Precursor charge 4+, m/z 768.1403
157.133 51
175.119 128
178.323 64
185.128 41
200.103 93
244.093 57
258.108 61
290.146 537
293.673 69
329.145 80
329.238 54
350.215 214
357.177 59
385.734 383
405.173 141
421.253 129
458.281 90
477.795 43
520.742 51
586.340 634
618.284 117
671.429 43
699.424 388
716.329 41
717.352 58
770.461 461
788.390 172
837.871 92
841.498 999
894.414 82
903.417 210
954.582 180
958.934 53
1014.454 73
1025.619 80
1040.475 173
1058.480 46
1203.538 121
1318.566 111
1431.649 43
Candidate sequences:
1) [TMT6plex]-VEQIAAIAQELNELDYHDAVNVN[Deamidated]DR - 99%
Modified residues: a TMT 6/10/11-plex tag on the N-terminus and deamidation on N23
Molecular formula: C129[13C]4H210N35[15N]O47
Calculated monoisotopic mass: 3068.5254 Da
Explained intensity: 86%
From protein: Alpha-actinin-2 (Actn2, Q9JI91)
Position in protein: 458-482
Taxon: Mus musculus
Precursor neutral mass: 3068.532 Da
Ion assignments:
- int. IA-CO, 157.13
- y1, 175.12
- int. IA, 185.13
- int. AQ, 200.10
- int. NE, 244.09
- int. EQ, 258.11
- y2, 290.15
- int. AQE, 329.15
- b1, 329.24
- int. ELN, 357.18
- y3, 405.17
- b2, 458.28
- y9++, 520.74
- b3, 586.34
- y5, 618.28
- a4, 671.43
- b4, 699.42
- y12++, 716.33
- y6, 717.35
- b5, 770.46
- y7, 788.39
- y14++, 837.87
- b6, 841.50
- y15++, 894.41
- y8, 903.42
- b7, 954.58
- y16++, 958.93
- y17-NH3++, 1014.45
- b8, 1025.62
- y9, 1040.48
- y18++, 1058.48
- y10, 1203.54
- y11, 1318.57
- y12, 1431.65

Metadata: organism=Mus musculus. Recorded for this sample: strain: C57BL/6J; material: quadriceps muscle; extract: TiO2 phosphopeptide enrichment (acetyl-lysine flow-through); sex: male; mixed groups: young, aged, aged + Corylin, pooled reference. Digest: trypsin. Spectra from Orbitrap Fusion Lumos.